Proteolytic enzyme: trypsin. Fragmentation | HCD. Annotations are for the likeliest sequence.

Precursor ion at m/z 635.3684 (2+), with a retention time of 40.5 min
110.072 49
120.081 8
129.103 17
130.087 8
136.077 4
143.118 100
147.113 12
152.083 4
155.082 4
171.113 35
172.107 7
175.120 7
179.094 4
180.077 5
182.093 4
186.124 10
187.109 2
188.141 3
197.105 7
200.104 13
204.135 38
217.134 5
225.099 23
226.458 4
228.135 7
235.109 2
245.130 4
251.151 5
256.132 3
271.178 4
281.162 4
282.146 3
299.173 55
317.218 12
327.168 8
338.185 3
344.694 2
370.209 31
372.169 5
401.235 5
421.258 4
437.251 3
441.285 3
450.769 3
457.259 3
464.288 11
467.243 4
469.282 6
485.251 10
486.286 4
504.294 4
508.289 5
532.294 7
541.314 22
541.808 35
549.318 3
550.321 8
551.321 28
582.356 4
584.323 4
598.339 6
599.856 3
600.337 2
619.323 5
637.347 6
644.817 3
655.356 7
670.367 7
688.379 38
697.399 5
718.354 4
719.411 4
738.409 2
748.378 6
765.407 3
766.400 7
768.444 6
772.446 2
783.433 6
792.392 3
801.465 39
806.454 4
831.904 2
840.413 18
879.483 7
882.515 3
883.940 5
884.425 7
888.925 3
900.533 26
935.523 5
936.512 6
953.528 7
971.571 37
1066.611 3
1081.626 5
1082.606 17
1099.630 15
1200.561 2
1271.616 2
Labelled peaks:
147.113	y1 +K
204.135	y2 +G
317.218	y3 +L
464.288	y4 +F
551.321	y5 +S
688.379	y6 +H
344.694	y6++
801.465	y7 +L
401.235	y7++
900.533	y8 +V
450.769	y8++
971.571	y9 +A
486.286	y9++
1099.630	y10 +Q
550.321	y10++
599.856	y11++ +V
171.113	b2 +AV
299.173	b3 +Q
370.209	b4 +A
469.282	b5 +V
582.356	b6 +L
806.454	b8 +HS
953.528	b9 +F
1066.611	b10 +L
129.103	y1-H2O
130.087	y1-NH3
186.124	y2-H2O
187.109	y2-NH3
670.367	y6-H2O
882.515	y8-H2O
1081.626	y10-H2O
1082.606	y10-NH3
541.314	y10-H2O++
541.808	y10-NH3++
281.162	b3-H2O
282.146	b3-NH3
935.523	b9-H2O
143.118	a2
271.178	a3
441.285	a5
172.107	int. QA-CO
197.105	int. HS-CO
200.104	int. QA
225.099	int. HS
228.135	int. VQ
235.109	int. SF
251.151	int. LH
338.185	int. LHS
372.169	int. HSF
421.258	int. AVLH
437.251	int. VLHS
485.251	int. LHSF
110.072	immonium H
120.081	immonium F
Potential peptides:
#1 AVQAVLHSFLGK (confidence 0.99)
Mass error: -1.5 ppm
Backbone bonds with an ion: 11 of 11
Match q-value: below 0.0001
Measured neutral mass: 1268.722 Da
Order taken from the database: none